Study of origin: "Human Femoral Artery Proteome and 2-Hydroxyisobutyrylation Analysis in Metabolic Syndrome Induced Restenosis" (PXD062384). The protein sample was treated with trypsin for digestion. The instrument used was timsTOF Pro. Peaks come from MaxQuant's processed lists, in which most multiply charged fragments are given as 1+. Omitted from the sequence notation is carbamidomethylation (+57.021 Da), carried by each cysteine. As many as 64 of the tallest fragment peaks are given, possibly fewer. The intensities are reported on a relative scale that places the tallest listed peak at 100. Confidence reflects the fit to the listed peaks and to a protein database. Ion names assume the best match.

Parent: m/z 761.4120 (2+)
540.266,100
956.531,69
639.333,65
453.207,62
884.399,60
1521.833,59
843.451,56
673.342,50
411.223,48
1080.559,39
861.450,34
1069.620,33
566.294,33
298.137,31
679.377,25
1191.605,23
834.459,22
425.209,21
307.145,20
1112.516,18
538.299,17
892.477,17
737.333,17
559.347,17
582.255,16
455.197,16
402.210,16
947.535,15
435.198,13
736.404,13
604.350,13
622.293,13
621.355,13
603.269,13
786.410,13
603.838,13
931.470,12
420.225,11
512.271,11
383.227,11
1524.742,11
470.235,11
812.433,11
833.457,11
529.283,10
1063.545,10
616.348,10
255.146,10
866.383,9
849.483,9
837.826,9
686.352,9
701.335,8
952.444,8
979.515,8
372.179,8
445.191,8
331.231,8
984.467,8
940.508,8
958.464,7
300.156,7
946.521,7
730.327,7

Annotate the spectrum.
ion	m/z
y5	673.342
y6 +I	786.410
y7 +G	843.451
y8 +L	956.531
y9 +I	1069.620
y10^2 +H	603.838
b4	453.207
b5 +I	566.294
b6 +L	679.377
b7 +G	736.404
b8 +I	849.483
b9 +P	946.521
b3-18	298.137
b4-18	435.198
b10-17^2	529.283
a5	538.299

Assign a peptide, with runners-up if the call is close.
DLSHILGIPQSWR - 0.99

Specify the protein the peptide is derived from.
E3 ubiquitin-protein ligase RNF213 (RNF213, Q63HN8), residues 661 to 673.

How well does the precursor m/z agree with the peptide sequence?
The calculated m/z comes out at 761.4123, for an error of -0.3 ppm.